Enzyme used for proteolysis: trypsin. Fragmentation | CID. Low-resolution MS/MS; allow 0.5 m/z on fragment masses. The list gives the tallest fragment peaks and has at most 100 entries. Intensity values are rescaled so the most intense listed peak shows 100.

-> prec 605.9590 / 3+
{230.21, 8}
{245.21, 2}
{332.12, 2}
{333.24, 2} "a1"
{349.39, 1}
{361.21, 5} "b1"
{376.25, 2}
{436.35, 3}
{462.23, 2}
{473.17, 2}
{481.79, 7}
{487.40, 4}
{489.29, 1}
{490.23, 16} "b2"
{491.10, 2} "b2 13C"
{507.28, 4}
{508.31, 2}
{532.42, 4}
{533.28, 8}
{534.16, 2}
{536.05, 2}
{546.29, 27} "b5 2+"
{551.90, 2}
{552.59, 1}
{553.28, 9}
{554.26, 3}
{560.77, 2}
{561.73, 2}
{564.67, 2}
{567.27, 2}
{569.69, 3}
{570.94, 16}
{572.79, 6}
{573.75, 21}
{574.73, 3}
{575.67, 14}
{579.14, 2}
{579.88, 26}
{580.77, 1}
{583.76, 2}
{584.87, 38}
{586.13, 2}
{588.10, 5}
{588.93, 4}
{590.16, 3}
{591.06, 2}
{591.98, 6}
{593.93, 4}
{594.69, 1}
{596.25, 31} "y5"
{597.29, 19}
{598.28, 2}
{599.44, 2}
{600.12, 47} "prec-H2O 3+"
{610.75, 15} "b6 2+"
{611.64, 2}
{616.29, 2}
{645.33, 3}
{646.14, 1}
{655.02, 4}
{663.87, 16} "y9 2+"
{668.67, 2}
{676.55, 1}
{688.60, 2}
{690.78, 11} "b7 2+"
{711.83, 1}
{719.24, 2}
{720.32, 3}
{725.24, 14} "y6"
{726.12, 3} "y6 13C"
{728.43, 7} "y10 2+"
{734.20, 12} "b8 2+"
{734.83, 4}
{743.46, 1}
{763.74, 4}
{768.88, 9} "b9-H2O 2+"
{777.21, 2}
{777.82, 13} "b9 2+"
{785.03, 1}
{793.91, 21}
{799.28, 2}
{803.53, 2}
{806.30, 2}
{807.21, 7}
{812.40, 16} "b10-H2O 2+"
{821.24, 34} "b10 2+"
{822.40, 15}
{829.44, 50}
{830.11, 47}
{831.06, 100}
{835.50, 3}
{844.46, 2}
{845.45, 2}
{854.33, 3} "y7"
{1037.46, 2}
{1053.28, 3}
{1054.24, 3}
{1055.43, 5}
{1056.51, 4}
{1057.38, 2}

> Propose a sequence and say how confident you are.
#1 (tmt)-MEDK(tmt)EEC(cam)SSSR, probability 0.99

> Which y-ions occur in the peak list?
y5, y6, y7, y9 and y10.